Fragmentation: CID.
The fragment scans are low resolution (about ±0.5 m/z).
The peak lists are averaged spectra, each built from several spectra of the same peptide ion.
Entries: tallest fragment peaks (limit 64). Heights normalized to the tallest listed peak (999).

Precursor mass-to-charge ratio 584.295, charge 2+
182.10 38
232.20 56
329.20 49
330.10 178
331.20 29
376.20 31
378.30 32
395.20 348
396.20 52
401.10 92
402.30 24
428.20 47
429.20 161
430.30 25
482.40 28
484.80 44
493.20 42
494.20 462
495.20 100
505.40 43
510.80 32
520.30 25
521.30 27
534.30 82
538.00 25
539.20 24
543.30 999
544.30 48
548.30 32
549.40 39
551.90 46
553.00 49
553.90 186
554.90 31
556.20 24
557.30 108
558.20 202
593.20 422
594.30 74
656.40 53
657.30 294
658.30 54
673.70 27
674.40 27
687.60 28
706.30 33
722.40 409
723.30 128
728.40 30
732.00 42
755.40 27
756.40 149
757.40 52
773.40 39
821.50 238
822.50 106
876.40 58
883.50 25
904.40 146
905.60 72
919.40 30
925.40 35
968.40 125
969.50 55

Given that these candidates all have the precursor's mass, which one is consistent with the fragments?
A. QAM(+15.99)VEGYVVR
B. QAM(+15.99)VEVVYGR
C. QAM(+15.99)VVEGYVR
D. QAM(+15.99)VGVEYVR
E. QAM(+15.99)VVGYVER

Option B, QAM(+15.99)VEVVYGR. For the b and y ions, the match counts are 6 for A, 11 for B, 7 for C, 5 for D and 5 for E.

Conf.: 0.99
Fragment annotation: 182.10 b2-18, 232.20 y2, 329.20 b3-18, 330.10 b3-17, 395.20 y3, 396.20 y3+i, 428.20 b4-18, 429.20 b4-17, 430.30 b4-17+i, 494.20 y4, 495.20 y4+i, 557.30 b5-18, 558.20 b5-17, 593.20 y5, 594.30 y5+i, 656.40 b6-18, 657.30 b6-17, 658.30 b6-17+i, 674.40 b6, 722.40 y6, 723.30 y6+i, 755.40 b7-18, 756.40 b7-17, 757.40 b7-17+i, 773.40 b7, 821.50 y7, 822.50 y7+i, 919.40 b8-17, 968.40 y8, 969.50 y8+i